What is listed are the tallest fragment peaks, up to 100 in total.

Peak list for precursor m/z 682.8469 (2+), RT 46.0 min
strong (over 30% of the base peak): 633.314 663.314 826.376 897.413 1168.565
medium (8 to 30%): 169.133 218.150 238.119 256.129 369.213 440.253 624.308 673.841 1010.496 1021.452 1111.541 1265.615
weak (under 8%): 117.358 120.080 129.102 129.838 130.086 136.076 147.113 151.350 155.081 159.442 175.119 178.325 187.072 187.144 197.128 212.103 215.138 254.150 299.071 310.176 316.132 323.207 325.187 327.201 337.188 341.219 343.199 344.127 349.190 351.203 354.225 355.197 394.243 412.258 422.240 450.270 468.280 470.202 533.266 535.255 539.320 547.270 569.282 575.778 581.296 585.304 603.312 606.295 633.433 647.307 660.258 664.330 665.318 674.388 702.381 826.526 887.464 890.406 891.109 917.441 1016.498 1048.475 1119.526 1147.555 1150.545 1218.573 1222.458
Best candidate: VPGTLAYGAGEMAK, probability 0.99
Elemental formula: C60H97N15O19S
Monoisotopic mass: 1363.6806 Da
Share of listed intensity explained: 83%
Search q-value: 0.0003
Order not fixed by the main ion series: none
Peaks accounted for: {"y13++": 633.314, "y9+": 897.413, "y8+": 826.376, "y12+": 1168.565, "y7+": 663.314, "y10+": 1010.496, "y13-H2O++": 624.308, "prec-H2O++": 673.841, "int(PGT)": 256.129, "y13+": 1265.615, "y11+": 1111.541, "a2+": 169.133, "int(PGTLA)": 440.253, "int(PGT-H2O)": 238.119, "int(PGTL)": 369.213, "y2+": 218.150, "y3+": 349.190, "b3+": 254.150, "int(PG)": 155.081, "y1+": 147.113, "b4+": 355.197, "b11+": 1016.498, "b2+": 197.128, "y5+": 535.255, "y1-NH3+": 130.086, "y1-H2O+": 129.102, "int(PGTLAY)": 603.312, "y6+": 606.295, "b5+": 468.280, "b6+": 539.320, "b7+": 702.381, "y12-H2O+": 1150.545, "Y immonium": 136.076, "b13+": 1218.573, "b4-H2O+": 337.188, "b5-H2O+": 450.270, "b10+": 887.464, "y11-H2O++": 547.270, "int(GE)": 187.072, "y12-H2O++": 575.778, "int(TL-CO)": 187.144, "a7+": 674.388, "b12+": 1147.555, "a4+": 327.201, "int(TL)": 215.138, "int(GTLA)": 343.199}

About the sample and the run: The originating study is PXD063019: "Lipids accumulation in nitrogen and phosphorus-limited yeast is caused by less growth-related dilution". Organisms in this study: Yarrowia lipolytica and Rhodotorula toruloides. Conditions of this sample: strain: IFO0880; material: cells; method: label-free data-dependent acquisition, Orbitrap Fusion Lumos. Proteolysis was carried out with trypsin. Fragmentation | HCD.